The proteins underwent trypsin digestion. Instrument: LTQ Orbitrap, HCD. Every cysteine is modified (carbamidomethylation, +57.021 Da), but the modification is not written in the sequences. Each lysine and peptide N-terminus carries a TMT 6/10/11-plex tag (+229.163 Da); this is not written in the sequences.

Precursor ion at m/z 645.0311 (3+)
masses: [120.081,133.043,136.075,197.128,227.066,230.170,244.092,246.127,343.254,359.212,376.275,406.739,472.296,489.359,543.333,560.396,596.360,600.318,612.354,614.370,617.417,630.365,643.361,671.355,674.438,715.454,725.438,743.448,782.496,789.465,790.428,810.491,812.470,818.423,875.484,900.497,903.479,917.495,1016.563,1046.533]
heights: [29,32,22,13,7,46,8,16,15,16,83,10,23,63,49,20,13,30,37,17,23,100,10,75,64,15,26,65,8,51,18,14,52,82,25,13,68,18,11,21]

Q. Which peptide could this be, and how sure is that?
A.
#1 ELASLCLQDGGALK (prob. 99%)

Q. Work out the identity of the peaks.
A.
- b4, 630.365
- y1, 376.275
- b6, 903.479
- b5, 743.448
- y5, 674.438
- y2, 489.359
- y6, 789.465
- b3, 543.333
- cleaved tag, 230.170
- b4-H2O, 612.354
- imm. C(cam), 133.043
- b5-H2O, 725.438
- a6, 875.484
- y4, 617.417
- b2, 472.296
- y3, 560.396
- b1, 359.212
- a5, 715.454
- y7-NH3, 900.497
- b7, 1016.563
- y10-H2O(2+), 643.361
- int. QD, 244.092

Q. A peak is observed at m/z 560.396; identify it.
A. m/z 560.396 is assigned as y3, that is, the last 3 residues (ALK), charge 1+.

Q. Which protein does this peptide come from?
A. Galactose-3-O-sulfotransferase 2 (GAL3ST2, Q9H3Q3, Homo sapiens), residues 316 to 329.

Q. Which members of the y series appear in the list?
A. y1, y2, y3, y4, y5 and y6.